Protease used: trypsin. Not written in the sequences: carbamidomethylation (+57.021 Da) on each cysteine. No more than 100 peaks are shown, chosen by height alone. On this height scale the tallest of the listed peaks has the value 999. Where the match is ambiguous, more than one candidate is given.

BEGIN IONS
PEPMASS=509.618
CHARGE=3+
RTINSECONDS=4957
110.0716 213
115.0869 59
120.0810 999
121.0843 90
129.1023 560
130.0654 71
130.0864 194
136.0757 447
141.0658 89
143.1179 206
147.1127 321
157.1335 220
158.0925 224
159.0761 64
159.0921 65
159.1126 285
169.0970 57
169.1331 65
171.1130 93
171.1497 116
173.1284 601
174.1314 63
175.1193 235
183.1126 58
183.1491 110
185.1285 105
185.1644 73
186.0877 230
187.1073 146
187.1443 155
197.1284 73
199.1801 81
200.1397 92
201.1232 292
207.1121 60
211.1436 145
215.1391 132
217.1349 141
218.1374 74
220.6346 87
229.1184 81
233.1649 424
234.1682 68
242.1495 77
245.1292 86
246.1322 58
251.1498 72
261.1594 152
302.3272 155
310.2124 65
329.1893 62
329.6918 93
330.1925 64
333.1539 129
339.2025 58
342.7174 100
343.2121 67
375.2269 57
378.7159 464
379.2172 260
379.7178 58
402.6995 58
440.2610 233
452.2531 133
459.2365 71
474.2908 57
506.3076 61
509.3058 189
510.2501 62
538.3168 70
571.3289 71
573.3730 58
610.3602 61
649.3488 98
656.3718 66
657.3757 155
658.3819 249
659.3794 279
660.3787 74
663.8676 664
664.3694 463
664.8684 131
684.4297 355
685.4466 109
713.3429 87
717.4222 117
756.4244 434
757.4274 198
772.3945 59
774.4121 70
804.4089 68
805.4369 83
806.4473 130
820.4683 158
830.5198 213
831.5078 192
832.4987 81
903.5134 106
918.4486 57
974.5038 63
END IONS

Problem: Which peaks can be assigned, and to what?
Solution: 175.1193 y1+ | 343.2121 y3+ | 440.2610 y4+ | 220.6346 y4++ | 610.3602 y6+ | 571.3289 y10++ | 663.8676 y12++ | 201.1232 b2+ | 459.2365 b8++ | 974.5038 b9+ | 158.0925 y1-NH3+ | 820.4683 y8-H2O+ | 183.1126 b2-H2O+ | 173.1284 a2+ | 333.1539 internal GQF | 120.0810 imm F | 121.0843 imm F isotope | 174.1314 a2+ isotope | 664.3694 y12++ isotope | 664.8684 y12++ 2nd isotope

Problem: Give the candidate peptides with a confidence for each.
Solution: SLGQFRLDGIPPAR, 0.99

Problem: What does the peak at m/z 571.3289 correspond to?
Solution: m/z: 571.3289 | Ion: y10++ | Description: the last 10 residues (FRLDGIPPAR), charge 2+

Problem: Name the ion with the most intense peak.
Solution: The ion at m/z 120.0810 is imm F, corresponding to the immonium ion of phenylalanine.

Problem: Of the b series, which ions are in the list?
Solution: b2, b8 and b9.